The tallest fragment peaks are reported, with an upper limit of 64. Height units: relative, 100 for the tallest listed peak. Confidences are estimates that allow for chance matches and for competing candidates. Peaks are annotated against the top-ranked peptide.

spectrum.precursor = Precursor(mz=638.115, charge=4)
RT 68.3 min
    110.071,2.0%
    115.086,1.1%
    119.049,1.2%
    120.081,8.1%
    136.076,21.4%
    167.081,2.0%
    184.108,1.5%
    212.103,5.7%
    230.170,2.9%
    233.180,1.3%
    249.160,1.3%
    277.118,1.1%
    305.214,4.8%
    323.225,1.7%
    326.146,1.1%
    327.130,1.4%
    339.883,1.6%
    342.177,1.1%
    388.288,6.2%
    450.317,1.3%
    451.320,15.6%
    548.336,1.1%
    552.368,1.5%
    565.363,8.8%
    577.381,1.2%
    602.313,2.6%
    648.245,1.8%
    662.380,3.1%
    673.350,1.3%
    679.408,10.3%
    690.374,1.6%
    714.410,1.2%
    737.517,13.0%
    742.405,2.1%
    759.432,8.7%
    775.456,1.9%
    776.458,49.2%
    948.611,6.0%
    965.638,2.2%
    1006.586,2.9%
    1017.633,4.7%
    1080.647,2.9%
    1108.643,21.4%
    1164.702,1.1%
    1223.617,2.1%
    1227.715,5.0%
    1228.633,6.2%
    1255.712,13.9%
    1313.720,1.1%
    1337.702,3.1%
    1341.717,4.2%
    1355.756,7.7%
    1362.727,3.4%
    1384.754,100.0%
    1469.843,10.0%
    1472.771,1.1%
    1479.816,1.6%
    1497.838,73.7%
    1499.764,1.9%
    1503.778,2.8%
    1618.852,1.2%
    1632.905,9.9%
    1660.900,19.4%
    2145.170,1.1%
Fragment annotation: y1 = 451.320 | y2 = 565.363 | y3 = 679.408 | y4 = 776.458 | b1 = 737.517 | b3 = 948.611 | b4 = 1108.643 | b5 = 1255.712 | b6 = 1384.754 | b7 = 1497.838 | b8 = 1660.900 | y2-17 = 548.336 | y3-17 = 662.380 | y4-17 = 759.432 | b7-18 = 1479.816 | a4 = 1080.647 | a5 = 1227.715 | a7 = 1469.843 | a8 = 1632.905 | int PN-28 = 184.108 | int PN = 212.103 | int FE = 277.118 | int PNN = 326.146 | int PNC(cam)FE = 648.245 | imm(F) = 120.081 | imm(Y) = 136.076 | intact tag = 305.214
Proposed sequence: (tmtpro)-K(tmtpro)PNC(cam)FELYIPNNK(tmtpro)
Chance of being right: 99%
PTMs: a TMTpro tag on the N-terminus, a TMTpro tag on K1, carbamidomethylation on C4 and a TMTpro tag on K13 | Elemental formula: C98[13C]21H188N22[15N]6O30S | Explained intensity: 83% | Backbone bonds with an ion: 11 of 12 | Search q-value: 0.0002 | Protein's organism: Rattus norvegicus | Precursor neutral mass: 2548.431 Da | Stretches of unproven order: P2-N3

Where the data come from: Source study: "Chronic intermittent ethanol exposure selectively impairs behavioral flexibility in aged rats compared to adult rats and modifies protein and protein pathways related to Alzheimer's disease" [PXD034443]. The specimen is from Rattus norvegicus. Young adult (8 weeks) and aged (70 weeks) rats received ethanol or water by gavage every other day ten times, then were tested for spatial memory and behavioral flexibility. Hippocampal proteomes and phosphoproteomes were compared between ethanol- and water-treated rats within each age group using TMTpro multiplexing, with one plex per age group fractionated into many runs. Conditions of this sample: material: hippocampus; time: young adult (8 weeks old at start); tmt mix: ethanol gavage and water gavage rats; fraction: 16. The digest was prepared with trypsin. Measured on Q Exactive HF.